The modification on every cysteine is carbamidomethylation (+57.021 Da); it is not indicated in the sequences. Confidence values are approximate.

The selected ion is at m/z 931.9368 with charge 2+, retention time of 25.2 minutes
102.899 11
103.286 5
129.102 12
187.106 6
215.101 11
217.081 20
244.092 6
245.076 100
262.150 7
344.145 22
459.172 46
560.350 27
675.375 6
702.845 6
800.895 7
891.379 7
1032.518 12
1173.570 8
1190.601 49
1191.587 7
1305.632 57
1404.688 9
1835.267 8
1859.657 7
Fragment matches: 262.150 -> y2 | 560.350 -> y5 | 675.375 -> y6 | 1032.518 -> y9 | 1190.601 -> y11 | 1305.632 -> y12 | 1404.688 -> y13 | 702.845 -> y13(2+) | 245.076 -> b2 | 344.145 -> b3 | 459.172 -> b4 | 1173.570 -> y11-NH3 | 800.895 -> y15-H2O(2+) | 217.081 -> a2 | 187.106 -> int(VD-CO) | 215.101 -> int(VD)
Putative IDs:
* DEVDVDGTVEEDLGKSR (prob. 0.99)
Modifications: none; Precursor error: +2.6 ppm; Explained intensity: 86%; Observed mass: 1861.859 Da; Residues the ladder does not order: D1-E2, G7-T8, V9-E11, L13-K15, S16-R17

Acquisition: Species: Homo sapiens. Recorded for this sample: material: ejaculated spermatozoa. Which fragmentation method? HCD.